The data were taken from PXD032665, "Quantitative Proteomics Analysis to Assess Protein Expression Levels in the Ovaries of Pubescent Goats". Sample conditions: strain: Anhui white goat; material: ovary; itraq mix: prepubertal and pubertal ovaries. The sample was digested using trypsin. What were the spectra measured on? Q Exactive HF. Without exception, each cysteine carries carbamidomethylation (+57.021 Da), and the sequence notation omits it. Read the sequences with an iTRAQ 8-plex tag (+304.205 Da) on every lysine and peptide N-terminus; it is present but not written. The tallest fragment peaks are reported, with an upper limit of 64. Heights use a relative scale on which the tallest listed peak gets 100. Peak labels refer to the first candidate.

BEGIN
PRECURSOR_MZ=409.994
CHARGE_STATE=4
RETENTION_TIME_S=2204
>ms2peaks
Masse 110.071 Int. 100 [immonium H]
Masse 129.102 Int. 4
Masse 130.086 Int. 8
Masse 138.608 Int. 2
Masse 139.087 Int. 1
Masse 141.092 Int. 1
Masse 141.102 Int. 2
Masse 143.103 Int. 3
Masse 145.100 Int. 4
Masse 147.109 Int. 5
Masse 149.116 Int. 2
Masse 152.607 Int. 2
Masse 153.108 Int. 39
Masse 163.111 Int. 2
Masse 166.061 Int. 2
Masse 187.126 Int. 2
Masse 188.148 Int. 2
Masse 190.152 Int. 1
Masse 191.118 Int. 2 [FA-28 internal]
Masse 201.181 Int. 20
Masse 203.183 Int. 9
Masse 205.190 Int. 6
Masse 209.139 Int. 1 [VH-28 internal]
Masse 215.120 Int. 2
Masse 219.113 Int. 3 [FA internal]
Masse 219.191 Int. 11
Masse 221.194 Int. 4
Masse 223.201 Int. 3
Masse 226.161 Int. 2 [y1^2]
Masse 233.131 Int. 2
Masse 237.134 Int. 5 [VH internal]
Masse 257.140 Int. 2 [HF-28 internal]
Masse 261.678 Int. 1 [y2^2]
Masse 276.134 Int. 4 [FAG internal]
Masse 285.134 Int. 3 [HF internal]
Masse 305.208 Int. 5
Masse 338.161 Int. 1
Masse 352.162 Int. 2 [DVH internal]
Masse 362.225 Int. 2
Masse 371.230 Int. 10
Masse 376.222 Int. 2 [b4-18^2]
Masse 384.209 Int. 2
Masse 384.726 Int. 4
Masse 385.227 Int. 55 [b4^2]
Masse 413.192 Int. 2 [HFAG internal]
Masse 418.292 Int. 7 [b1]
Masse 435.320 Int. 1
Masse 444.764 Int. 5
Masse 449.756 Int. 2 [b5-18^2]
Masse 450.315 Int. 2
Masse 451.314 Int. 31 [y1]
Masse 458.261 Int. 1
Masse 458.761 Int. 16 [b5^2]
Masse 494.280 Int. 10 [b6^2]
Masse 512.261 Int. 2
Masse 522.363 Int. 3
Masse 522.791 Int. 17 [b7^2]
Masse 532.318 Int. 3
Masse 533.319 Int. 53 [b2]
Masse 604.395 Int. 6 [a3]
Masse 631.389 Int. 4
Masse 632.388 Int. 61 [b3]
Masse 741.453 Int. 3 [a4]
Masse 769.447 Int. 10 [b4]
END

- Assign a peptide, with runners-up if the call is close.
  LDVHFAGAAK (prob. 99%)